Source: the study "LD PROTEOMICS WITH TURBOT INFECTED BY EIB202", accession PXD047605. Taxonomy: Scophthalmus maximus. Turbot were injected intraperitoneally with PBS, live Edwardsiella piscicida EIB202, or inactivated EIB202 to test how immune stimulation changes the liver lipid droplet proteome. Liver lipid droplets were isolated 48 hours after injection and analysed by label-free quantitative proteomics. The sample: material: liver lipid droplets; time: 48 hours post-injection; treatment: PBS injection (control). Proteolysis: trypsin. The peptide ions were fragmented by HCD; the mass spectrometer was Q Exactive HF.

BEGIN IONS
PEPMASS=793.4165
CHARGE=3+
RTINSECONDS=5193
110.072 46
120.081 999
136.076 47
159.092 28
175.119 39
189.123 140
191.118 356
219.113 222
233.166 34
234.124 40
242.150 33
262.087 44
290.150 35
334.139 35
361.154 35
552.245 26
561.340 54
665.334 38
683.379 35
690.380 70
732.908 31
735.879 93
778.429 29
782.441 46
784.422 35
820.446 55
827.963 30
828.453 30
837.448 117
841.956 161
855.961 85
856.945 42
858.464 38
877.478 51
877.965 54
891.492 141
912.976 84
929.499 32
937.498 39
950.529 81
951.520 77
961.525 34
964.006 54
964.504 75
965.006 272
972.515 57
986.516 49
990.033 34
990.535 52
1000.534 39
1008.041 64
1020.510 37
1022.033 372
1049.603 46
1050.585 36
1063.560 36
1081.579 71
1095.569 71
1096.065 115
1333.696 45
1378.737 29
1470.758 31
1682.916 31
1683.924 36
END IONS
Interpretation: AFADFLFAHTVLHLVVM(+15.99)NFIG
How sure: high
Lower-ranked matches: nothing close
Chemical formula: C115H168N26O27S
Calculated mass: 2377.2293 Da
Matched intensity: 63%
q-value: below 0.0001
Protein: Dolichyl-diphosphooligosaccharide--protein glycosyltransferase subunit DAD1 (dad1, A0A2U9BKX5)
Neutral mass: 2377.228 Da
Ion assignments: 110.07 is immonium H, 120.08 is immonium F, 189.12 is y2, 191.12 is a2, 219.11 is b2, 262.09 is internal M(+15.99)N, 290.15 is b3, 334.14 is internal FAD, 361.15 is internal VM(+15.99)N, 552.25 is b5, 665.33 is b6, 735.88 is b13(2+), 841.96 is b15(2+), 891.49 is b16(2+), 965.01 is b17(2+), 1020.51 is b9, 1022.03 is b18(2+), 1095.57 is b19(2+), 1096.07 is b19(2+) 13C, 1333.70 is b12, 1470.76 is b13, 1682.92 is b15, 1683.92 is b15 13C
Further peaks fit a co-eluting peptide: QILNTVSNDAEDQTAADLAM(+15.99)VLFETATLR, 4+, precursor 792.39. Ions: 175.12 is y1, 242.15 is b2, 561.34 is y5, 690.38 is y6, 837.45 is y7, 950.53 is y8, 1049.60 is y9